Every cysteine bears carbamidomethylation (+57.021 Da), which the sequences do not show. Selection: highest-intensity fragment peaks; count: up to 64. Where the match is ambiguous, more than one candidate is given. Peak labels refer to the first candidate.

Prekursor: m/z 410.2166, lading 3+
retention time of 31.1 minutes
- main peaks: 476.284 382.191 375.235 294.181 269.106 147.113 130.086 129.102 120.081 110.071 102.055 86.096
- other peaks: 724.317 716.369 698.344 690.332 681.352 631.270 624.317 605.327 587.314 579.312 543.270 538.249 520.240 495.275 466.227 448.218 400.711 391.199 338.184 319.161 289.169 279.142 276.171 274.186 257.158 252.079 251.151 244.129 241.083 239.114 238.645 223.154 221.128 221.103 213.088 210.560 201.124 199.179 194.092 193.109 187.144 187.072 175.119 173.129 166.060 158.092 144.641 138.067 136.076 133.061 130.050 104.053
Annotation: L/I immonium = 86.096; E immonium = 102.055; M immonium = 104.053; H immonium = 110.071; y1-17 = 158.092; internal TV-28 = 173.129; y1 = 175.119; internal TV = 201.124; internal HL-28 = 223.154; y4(2+) = 238.645; internal HL = 251.151; y2-17 = 257.158; b2 = 269.106; y2 = 274.186; y3 = 375.235; b3 = 382.191; y4 = 476.284; b4 = 495.275; y5-18 = 587.314; y5 = 605.327; b5 = 624.317
Best hit: MHLLEETTVR
Posterior probability: 0.99
Modifications: none; Calculated monoisotopic mass: 1227.6282 Da; Precursor mass error: -0.2 ppm; Share of listed intensity explained: 51%; Cleavages seen: 8 of 9; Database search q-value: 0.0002; From protein: Tenascin-X (TNXB, P22105); Position in protein: 757-766; Measured neutral mass: 1227.628 Da; Order not fixed by the main ion series: M1-H2

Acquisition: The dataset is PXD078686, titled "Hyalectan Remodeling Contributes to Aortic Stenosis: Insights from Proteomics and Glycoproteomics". Taxon: Homo sapiens. Conditions of this sample: material: aortic valve leaflet; extract: 4 M guanidine hydrochloride extract (core matrisome), deglycosylated. Digestion of the proteins employed trypsin. Setup: Q Exactive HF, HCD.